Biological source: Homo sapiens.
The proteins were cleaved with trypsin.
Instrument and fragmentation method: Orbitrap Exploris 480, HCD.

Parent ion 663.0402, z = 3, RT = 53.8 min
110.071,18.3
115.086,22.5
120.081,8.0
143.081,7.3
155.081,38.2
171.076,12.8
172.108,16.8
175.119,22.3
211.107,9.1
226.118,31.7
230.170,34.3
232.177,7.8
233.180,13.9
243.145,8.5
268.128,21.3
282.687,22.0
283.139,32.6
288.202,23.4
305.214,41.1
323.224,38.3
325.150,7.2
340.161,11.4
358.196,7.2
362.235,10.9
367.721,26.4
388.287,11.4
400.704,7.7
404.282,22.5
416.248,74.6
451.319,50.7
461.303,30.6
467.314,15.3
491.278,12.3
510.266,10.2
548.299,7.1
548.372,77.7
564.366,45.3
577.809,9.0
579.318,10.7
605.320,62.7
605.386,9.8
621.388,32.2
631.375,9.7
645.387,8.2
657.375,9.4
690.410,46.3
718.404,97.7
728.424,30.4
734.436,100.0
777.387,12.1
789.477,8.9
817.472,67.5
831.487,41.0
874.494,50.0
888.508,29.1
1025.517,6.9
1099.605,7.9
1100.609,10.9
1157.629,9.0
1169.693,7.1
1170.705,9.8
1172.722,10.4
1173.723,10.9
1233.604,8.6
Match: [TMTpro]-GEGGIVGPQGPP[Oxidation]GP[Oxidation]K[TMTpro]
How sure: highly likely, 90%
Close rivals: none
Modified residues: a TMTpro tag on the N-terminus, oxidation on P12, oxidation on P14 and a TMTpro tag on K15 | Calculated mass: 1986.1031 Da | Error: -2.2 ppm | Protein match: Collagen alpha-1(VIII) chain (COL8A1, P27658) | Observed mass: 1986.099 Da
Fragment annotation:
  143.081 int P[Oxidation]G-CO
  155.081 int GP
  171.076 int P[Oxidation]G
  211.107 int PP[Oxidation]
  226.118 int PQ
  268.128 int GPP[Oxidation]
  282.687 y2²⁺
  283.139 int GPQ
  305.214 tag ion
  325.150 int GPP[Oxidation]G
  340.161 int GPQG
  362.235 b1
  367.721 y4²⁺
  416.248 y5²⁺
  451.319 y1
  491.278 b2
  548.299 b3
  564.366 y2
  605.320 b4
  621.388 y3
  690.410 a5
  718.404 b5
  734.436 y4
  789.477 a6
  817.472 b6
  831.487 y5
  874.494 b7
  888.508 y6
  1099.605 b9
  1100.609 b9 iso1